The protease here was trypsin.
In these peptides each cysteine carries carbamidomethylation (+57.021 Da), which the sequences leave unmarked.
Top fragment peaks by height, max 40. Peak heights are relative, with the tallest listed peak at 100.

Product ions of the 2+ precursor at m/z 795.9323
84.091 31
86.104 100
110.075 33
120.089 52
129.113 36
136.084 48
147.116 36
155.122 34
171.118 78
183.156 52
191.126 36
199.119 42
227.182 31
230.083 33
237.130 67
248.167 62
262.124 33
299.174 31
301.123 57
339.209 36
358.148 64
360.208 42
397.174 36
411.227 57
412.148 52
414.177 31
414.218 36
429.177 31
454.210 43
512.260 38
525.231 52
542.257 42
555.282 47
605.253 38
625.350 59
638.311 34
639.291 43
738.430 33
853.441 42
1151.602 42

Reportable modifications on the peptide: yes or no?
The answer is no.

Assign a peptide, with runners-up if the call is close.
TPIQDNALILTYTK, confident, 98%

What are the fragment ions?
a2 = 171.118, y2 = 248.167, y5 = 625.350, y3 = 411.227, b5 = 555.282, b8 = 853.441, y10 = 1151.602, y4 = 512.260, y1 = 147.116, y6 = 738.430, int. QDNA = 429.177, int. NAL = 299.174

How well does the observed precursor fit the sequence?
The calculated m/z comes out at 795.9405, for an error of -10.3 ppm.

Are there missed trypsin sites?
Zero.